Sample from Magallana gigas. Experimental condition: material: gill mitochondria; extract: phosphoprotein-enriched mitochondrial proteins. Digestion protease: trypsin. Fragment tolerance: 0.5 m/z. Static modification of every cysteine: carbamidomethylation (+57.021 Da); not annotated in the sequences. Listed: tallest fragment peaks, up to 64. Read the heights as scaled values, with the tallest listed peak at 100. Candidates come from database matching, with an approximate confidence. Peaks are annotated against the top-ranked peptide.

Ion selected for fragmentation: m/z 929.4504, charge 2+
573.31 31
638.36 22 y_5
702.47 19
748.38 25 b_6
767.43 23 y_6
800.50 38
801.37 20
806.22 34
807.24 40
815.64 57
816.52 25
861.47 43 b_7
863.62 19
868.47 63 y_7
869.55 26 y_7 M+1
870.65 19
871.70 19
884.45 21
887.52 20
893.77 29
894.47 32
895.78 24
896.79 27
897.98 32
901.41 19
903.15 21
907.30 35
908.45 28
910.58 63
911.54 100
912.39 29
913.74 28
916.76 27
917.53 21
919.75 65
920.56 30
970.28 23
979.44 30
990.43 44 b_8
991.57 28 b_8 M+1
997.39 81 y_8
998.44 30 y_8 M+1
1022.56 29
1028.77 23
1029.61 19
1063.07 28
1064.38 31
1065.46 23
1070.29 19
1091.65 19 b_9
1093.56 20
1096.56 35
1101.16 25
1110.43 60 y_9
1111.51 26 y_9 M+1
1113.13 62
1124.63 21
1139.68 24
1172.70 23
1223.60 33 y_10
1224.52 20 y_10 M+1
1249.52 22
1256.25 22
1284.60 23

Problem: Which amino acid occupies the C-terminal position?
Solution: K, that is, lysine.

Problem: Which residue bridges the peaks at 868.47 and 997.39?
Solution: The match is glutamate (E): gap 128.92, residue mass 129.04.

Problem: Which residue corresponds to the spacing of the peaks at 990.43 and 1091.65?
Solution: The match is threonine (T): gap 101.22, residue mass 101.05.

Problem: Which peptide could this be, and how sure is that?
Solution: FVMQELLETENDYVK, 99%

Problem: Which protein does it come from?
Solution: non-specific serine/threonine protein kinase (CGI_10024624, K1REG5), residues 1952 to 1966; number of other genes with the same peptide: 4.

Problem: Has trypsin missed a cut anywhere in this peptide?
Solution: None.